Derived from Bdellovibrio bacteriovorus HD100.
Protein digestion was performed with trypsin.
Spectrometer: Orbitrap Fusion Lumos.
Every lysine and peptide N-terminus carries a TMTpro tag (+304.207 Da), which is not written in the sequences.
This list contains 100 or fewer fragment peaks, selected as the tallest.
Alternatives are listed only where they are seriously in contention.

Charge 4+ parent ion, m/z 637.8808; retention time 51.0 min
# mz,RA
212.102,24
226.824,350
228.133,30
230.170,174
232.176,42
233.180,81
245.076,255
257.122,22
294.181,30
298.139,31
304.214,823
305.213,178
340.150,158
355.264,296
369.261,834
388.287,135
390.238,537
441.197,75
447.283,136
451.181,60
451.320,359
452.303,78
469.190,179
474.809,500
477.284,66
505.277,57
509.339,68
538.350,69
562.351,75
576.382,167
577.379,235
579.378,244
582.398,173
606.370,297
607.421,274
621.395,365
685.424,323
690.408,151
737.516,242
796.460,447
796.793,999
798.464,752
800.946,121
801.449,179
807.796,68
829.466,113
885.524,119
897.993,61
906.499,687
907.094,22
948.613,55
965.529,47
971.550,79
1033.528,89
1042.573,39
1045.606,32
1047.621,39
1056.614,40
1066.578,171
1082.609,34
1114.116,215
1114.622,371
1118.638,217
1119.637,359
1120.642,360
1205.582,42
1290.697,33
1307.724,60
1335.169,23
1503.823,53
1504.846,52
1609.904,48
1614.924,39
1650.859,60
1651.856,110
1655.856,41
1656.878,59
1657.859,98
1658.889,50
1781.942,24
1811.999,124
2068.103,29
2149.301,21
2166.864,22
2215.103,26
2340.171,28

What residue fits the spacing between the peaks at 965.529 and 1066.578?
Gap 101.049: threonine (T), residue mass 101.048.

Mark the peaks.
  607.421 y2 +KR
  304.214 y2^2
  390.238 y4^2 +GD
  965.529 y6 +AD
  1066.578 y7 +T
  1307.724 y9 +QI
  800.946 y12^2 +PPV
  829.466 y13^2 +G
  1811.999 y15 +PG
  906.499 y15^2
  737.516 b1 +K
  369.261 b1^2
  948.613 b4 +PGG
  474.809 b4^2
  621.395 b7^2 +PPV
  685.424 b8^2 +Q
  885.524 b12^2
  971.550 b14^2 +GD
  1290.697 y9-NH3
  897.993 y15-NH3^2
  212.102 PGG internal
  294.181 PPV internal
  505.277 PGGPPV internal
  305.213 whole tag
  801.449 y12^2 isotope

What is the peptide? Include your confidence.
KPGGPPVQITADGDKR - near certain

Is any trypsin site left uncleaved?
1 (after K15).

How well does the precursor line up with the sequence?
Theoretical m/z = 637.8811, thus error = -0.5 ppm.